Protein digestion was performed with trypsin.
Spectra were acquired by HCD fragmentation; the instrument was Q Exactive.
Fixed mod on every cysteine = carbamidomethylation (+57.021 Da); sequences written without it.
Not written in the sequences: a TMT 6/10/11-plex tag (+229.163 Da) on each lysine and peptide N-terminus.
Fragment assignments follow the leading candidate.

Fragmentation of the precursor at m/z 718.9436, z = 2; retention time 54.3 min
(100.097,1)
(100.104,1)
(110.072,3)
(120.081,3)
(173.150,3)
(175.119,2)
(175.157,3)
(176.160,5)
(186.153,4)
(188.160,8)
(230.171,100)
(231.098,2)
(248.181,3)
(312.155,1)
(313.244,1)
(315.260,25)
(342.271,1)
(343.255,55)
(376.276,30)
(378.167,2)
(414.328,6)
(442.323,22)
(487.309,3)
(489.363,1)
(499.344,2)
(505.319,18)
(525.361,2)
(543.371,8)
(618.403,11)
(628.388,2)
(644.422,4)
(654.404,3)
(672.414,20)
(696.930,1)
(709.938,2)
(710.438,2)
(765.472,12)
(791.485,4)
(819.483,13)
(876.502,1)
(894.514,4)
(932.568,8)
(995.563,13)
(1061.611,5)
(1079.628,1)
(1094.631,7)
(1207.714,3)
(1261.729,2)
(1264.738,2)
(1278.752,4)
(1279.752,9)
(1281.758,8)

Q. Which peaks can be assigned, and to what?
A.
  376.276 y1 +K
  505.319 y2 +E
  618.403 y3 +L
  765.472 y4 +F
  894.514 y5 +E
  995.563 y6 +T
  1094.631 y7 +V
  343.255 b1 +L
  442.323 b2 +V
  543.371 b3 +T
  672.414 b4 +E
  819.483 b5 +F
  932.568 b6 +L
  1061.611 b7 +E
  487.309 y2-H2O
  876.502 y5-H2O
  525.361 b3-H2O
  654.404 b4-H2O
  315.260 a1
  414.328 a2
  644.422 a4
  791.485 a5
  709.938 prec-H2O++
  231.098 TE internal
  378.167 TEF internal
  120.081 F immonium
  230.171 intact tag
  710.438 prec-H2O++ M+1

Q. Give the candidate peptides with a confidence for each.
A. LVTEFLEK
P(correct): 99%

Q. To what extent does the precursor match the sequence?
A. Theoretical m/z 718.9419; mass error +2.4 ppm.

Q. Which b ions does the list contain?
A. b1, b2, b3, b4, b5, b6 and b7.